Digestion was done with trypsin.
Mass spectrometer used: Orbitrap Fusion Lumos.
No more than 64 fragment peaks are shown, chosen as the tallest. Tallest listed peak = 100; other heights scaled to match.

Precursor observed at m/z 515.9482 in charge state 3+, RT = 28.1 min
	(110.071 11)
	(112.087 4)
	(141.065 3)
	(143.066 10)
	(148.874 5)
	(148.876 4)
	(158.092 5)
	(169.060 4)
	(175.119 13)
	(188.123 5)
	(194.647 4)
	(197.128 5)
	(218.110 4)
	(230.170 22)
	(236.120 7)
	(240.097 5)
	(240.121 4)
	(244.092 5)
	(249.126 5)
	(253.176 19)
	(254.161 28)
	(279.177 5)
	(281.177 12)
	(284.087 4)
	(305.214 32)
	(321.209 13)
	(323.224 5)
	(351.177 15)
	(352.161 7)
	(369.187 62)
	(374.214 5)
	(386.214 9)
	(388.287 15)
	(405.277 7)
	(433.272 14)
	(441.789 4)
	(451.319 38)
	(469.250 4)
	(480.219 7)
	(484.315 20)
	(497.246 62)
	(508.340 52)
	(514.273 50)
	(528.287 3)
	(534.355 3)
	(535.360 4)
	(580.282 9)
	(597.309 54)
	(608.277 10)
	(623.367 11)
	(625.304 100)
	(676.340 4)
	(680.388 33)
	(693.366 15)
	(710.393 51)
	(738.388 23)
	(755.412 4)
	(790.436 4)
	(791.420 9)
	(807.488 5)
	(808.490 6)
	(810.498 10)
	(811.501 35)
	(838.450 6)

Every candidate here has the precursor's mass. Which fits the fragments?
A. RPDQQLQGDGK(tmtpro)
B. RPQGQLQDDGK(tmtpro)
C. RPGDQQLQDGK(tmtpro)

Which one? A, RPDQQLQGDGK(tmtpro). A count of matched b and y ions gives 10 for A, 6 for B and 4 for C.

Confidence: near certain
Fragment matches:
ion	m/z
b5	625.30
b3	369.19
b4	497.25
a5	597.31
y2	508.34
a6	710.39
y1	451.32
y4	680.39
intact tag	305.21
b2	254.16
b6	738.39
b3-H2O	351.18
y3	623.37
b5-NH3	608.28
y5-NH3	791.42
b4-NH3	480.22
b3-NH3	352.16
int DQ	244.09
b4++	249.13
a4	469.25
R-NH3 immonium	112.09
b4-H2O++	240.12
y5-H2O	790.44